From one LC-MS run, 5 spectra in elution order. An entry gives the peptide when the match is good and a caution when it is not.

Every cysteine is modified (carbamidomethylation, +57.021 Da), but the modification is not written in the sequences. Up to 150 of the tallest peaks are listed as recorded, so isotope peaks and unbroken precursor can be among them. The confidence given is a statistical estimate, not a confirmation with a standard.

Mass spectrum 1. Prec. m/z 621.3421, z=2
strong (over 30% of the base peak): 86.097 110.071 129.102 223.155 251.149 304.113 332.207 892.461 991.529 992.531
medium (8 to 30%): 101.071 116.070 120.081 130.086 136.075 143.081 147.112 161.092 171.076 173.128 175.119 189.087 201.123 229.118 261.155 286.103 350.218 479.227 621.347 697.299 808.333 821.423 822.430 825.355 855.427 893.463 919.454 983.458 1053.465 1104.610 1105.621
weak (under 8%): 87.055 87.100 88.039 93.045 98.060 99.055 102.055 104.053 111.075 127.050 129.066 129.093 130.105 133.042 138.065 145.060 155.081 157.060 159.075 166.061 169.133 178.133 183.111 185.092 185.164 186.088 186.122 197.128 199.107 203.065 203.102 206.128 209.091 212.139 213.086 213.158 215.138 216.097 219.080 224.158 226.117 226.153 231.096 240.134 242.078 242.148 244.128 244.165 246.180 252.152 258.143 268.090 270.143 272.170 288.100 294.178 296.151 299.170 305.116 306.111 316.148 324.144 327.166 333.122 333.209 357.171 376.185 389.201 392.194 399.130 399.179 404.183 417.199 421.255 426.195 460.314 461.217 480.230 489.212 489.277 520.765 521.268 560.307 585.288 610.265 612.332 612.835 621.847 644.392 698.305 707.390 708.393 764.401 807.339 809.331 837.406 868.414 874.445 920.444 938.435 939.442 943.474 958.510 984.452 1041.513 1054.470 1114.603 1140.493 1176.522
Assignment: HLVAGGFAGAVSR - favoured, 75%; or other - outside chance, 25%
Precursor neutral mass: 1240.670 Da
Ion assignments: y1 +R 175.12, y5 489.28, y8 +GFA 764.40, y9 +G 821.42, y10 +A 892.46, y11 +V 991.53, y12 +L 1104.61, b2 +HL 251.15, b3 +V 350.22, b4 +A 421.26, y10-H2O 874.45, b3-H2O 332.21, a2 223.16, parent-H2O 2+ 612.33, internal-AG-CO 101.07, internal-AG 129.07, internal-LV-CO 185.16, internal-AGG 186.09, internal-LV 213.16, internal-AVS-H2O 240.13, internal-AVS 258.14, internal-AGAV 299.17, L/I immonium 86.10, H immonium 110.07, F immonium 120.08, L/I immonium M+1 87.10, H immonium M+1 111.08, a2 M+1 224.16, b2 M+1 252.15, b3-H2O M+1 333.21, parent-H2O 2+ M+1 612.84, y9 M+1 822.43, y10 M+1 893.46, y11 M+1 992.53, y12 M+1 1105.62

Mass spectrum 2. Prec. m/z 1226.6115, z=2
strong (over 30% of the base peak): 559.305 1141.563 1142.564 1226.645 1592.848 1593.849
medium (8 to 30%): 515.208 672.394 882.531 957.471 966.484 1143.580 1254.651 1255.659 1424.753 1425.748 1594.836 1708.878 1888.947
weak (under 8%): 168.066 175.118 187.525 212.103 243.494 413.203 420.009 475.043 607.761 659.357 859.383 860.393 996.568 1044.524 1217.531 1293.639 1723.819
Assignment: VGTSPNSTDPAGLIPSPELQEWR isolated at M+1 - probable, 90%
Mods: none | Theoretical neutral mass: 2450.2078 Da | Precursor neutral mass: 2451.208 Da (M+1 peak) | Order taken from the database: V1-D9, P10-A11, G12-L13, P17-W22
Ion assignments: y1 +R 175.12, y7 957.47, y8 +S 1044.52, y9 +P 1141.56, y10 +I 1254.65, y12 +GL 1424.75, y14 +PA 1592.85, b9 859.38, b14-NH3 1293.64, internal-PN 212.10, internal-PNSTD 515.21, b9 M+1 860.39, y9 M+1 1142.56, y10 M+1 1255.66, y12 M+1 1425.75, y14 M+1 1593.85

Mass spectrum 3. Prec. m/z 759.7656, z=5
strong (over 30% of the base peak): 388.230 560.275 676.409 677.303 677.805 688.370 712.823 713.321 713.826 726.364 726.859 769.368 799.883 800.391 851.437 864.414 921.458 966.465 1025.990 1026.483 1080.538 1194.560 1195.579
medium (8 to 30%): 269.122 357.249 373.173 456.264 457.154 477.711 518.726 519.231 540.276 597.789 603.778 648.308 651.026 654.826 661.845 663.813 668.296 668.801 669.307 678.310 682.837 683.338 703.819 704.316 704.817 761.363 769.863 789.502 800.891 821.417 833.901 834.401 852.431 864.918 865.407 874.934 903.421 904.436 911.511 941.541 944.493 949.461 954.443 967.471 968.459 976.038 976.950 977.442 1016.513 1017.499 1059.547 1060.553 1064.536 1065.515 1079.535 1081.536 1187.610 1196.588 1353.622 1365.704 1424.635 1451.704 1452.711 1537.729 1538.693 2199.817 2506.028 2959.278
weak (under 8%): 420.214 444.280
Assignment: ESIGHYHETLGEALQGTELEFSGLDIDYKGDVNR isolated at M+2 - probable, 90%
Mods: none | Theoretical neutral mass: 3791.7915 Da | Precursor neutral mass: 3793.792 Da (M+2 peak) | Order taken from the database: E1-E12, Q15-E18, G23-L24, G30-D31, V32-R34
Ion assignments: y3 +VNR 388.23, y5 +GD 560.28, y6 +K 688.37, y7 +Y 851.44, y8 +D 966.47, y9 +I 1079.54, y9 2+ 540.28, y10 +D 1194.56, y10 2+ 597.79, y12 2+ +GL 682.84, y13 +S 1451.70, y13 2+ 726.36, y14 2+ +F 799.88, y15 2+ +E 864.41, b12 1353.62, b12 2+ 677.30, b13 +A 1424.64, b13 2+ 712.82, b14 +L 1537.73, b14 2+ 769.37, b18 2+ 976.95, b9-H2O 2+ 518.73, b11-H2O 2+ 603.78, b12-H2O 2+ 668.30, b13-H2O 2+ 703.82, b17-H2O 2+ 903.42, internal-SGLD 373.17, b9-H2O 2+ M+1 519.23, b12-H2O 2+ M+1 668.80, b12-H2O 2+ M+2 669.31, b12 2+ M+1 677.81, b12 2+ M+2 678.31, y12 2+ M+1 683.34, b13-H2O 2+ M+1 704.32, b13-H2O 2+ M+2 704.82, b13 2+ M+1 713.32, b13 2+ M+2 713.83, y13 2+ M+1 726.86, b14 2+ M+1 769.86, y14 2+ M+1 800.39, y14 2+ M+2 800.89, y15 2+ M+1 864.92, y8 M+1 967.47, y9 M+1 1080.54, y9 M+2 1081.54, y13 M+1 1452.71

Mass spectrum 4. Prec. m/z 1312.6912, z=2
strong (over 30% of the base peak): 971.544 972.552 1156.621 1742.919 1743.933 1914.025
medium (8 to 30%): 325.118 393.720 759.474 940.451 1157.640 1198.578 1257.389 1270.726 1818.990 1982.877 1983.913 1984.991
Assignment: VTFEYAGISGESLLGQPDTVSIIAR isolated at M+1 - uncertain, 60%; or other - uncertain, 40%
Precursor neutral mass: 2623.368 Da (M+1 peak)
Ion assignments: y7 759.47, y9 +PD 971.54, y11 +GQ 1156.62, y17 1742.92, y9 M+1 972.55, y17 M+1 1743.93

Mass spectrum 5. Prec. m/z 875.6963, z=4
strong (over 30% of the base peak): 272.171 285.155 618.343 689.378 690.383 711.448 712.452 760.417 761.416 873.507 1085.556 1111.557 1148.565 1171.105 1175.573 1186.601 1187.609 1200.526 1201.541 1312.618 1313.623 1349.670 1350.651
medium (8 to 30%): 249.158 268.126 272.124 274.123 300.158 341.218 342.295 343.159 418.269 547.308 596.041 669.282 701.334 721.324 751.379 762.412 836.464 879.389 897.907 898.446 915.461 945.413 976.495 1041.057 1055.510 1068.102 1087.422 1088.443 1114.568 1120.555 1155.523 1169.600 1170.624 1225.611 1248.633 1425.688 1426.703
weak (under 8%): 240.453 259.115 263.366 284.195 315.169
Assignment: LDSFSM[+15.9949]FENIYPSADNHVTGIVGLLAAAEALSK isolated at M+3 - probable, 85%; or other - outside chance, 15%
Mods: oxidation on M6 | Theoretical neutral mass: 3495.7232 Da | Precursor neutral mass: 3498.756 Da (M+3 peak) | Order taken from the database: L1-N9, Y11-L24, A30-K33
Ion assignments: y4 418.27, y5 +E 547.31, y6 +A 618.34, y7 +A 689.38, y8 +A 760.42, y9 +L 873.51, b9 1087.42, b10 +I 1200.53, b24 2+ 1312.62, internal-AAE 272.12, internal-GLL 284.20, internal-AAAE 343.16, y7 M+1 690.38, y8 M+1 761.42

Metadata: Sampled organism(s): Mytilus edulis. Sample details: material: digestive gland mitochondria; extract: phosphoprotein enrichment; treatment: hypoxia-reoxygenation (10 min anoxia, 15 min reoxygenation). Enzyme: trypsin. Measurements were performed with Q Exactive as the instrument.